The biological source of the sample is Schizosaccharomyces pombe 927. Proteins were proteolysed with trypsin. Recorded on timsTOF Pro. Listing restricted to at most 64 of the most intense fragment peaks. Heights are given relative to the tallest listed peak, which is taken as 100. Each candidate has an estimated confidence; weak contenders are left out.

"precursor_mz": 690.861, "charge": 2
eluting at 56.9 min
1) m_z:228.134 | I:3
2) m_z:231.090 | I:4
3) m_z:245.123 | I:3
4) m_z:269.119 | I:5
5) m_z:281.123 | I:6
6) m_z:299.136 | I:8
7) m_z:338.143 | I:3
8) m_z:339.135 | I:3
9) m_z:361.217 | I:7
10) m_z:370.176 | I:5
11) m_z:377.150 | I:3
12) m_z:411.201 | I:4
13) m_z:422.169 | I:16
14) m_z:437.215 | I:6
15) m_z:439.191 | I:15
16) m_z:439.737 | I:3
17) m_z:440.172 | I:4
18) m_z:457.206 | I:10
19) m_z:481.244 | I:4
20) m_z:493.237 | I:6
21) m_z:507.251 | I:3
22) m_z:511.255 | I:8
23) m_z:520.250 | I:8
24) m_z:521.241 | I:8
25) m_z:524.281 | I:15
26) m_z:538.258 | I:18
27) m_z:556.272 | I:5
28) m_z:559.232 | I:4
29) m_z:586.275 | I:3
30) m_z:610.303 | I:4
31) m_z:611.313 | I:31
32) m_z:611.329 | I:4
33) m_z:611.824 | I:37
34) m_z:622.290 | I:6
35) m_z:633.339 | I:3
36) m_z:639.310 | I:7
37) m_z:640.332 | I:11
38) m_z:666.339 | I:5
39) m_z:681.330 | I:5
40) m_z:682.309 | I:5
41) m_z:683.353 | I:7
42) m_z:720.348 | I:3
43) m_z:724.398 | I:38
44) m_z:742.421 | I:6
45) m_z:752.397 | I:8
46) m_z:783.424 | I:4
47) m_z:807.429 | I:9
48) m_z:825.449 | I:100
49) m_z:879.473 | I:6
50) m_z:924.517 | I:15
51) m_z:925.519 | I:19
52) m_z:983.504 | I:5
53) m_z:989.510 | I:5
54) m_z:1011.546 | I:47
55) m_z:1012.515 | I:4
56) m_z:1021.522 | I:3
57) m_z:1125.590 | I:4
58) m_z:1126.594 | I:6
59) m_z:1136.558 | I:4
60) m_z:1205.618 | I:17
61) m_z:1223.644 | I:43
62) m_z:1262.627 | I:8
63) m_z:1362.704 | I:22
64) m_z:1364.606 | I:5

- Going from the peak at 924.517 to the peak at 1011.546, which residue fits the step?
  The step is 87.029; serine (S) has residue mass 87.032 and matches it.

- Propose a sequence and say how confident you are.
  1. TGPNSVTLSYVSR - 99%

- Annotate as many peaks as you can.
  a3+ 228.13; y2-NH3+ 245.12; internal PNS-H2O 281.12; internal PNS 299.14; y3+ 361.22; b4+ 370.18; b5-H2O+ 439.19; b5-NH3+ 440.17; b5+ 457.21; y4-NH3+ 507.25; y4+ 524.28; b6-H2O+ 538.26; b6+ 556.27; y5+ 611.31; y11++ 611.82; b7-H2O+ 639.31; y12++ 640.33; y6+ 724.40; b8-H2O+ 752.40; y7-H2O+ 807.43; y7+ 825.45; y8+ 924.52; y9+ 1011.55; y10+ 1125.59; y10+ iso1 1126.59; y11-NH3+ 1205.62; y12-NH3+ 1262.63

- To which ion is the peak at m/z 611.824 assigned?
  For m/z 611.824, the assignment is y11++: the last 11 residues (PNSVTLSYVSR), charge 2+.